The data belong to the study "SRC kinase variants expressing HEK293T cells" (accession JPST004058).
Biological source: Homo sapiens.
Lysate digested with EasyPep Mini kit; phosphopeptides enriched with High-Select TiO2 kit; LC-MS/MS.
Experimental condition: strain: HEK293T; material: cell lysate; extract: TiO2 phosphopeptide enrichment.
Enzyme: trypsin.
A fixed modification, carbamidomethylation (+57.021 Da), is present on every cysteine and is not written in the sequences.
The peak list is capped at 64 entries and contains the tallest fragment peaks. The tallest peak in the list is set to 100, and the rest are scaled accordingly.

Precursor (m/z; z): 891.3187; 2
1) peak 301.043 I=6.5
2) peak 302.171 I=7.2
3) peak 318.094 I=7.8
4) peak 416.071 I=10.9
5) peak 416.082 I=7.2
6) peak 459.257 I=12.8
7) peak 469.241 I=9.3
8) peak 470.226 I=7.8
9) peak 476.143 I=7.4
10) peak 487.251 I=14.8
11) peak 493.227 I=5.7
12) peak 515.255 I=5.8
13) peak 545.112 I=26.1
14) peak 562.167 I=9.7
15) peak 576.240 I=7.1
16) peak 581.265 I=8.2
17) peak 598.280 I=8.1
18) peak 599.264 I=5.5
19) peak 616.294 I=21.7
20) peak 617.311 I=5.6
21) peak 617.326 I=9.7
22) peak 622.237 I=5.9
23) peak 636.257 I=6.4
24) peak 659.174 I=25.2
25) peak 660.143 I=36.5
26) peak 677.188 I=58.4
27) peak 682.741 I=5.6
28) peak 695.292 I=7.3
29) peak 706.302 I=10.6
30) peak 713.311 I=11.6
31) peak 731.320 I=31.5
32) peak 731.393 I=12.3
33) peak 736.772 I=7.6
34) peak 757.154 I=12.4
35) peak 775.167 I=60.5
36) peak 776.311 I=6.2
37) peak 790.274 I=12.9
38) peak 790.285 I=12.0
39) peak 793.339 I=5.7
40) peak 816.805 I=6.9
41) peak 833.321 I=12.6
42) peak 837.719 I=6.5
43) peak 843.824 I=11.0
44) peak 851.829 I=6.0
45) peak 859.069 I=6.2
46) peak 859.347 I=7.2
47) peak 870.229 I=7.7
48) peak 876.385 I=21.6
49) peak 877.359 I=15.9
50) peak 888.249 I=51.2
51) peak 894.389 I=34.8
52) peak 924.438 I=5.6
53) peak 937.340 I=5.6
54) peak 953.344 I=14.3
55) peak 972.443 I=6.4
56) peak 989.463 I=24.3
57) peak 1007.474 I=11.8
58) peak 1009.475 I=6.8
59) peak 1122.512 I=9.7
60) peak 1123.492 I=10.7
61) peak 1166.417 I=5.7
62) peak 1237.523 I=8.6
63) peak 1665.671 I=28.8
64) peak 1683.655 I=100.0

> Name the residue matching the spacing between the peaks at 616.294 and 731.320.
Gap: 115.026 | Match: aspartate (D) | Residue mass: 115.027

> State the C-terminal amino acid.
The residue is aspartate (D).

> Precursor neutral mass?
Computed: 1780.623 Da. Method: (m/z − 1.00728) × 2.

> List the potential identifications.
TLSNAEDYLDDEDS[Phospho]D, 99%

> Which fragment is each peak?
y2 = 301.043, y3 = 416.071, y4 = 545.112, y5 = 660.143, y6 = 775.167, y7 = 888.249, b3 = 302.171, b5 = 487.251, b6 = 616.294, b7 = 731.320, b8 = 894.389, b9 = 1007.474, b11 = 1237.523, y3-H3PO4 = 318.094, y5-H3PO4 = 562.167, y6-H3PO4 = 677.188, y6-H2O = 757.154, y7-H3PO4 = 790.274, y8-H3PO4 = 953.344, b5-H2O = 469.241, b5-NH3 = 470.226, b6-H2O = 598.280, b6-NH3 = 599.264, b7-H2O = 713.311, b8-NH3 = 877.359, b9-H2O = 989.463, a5 = 459.257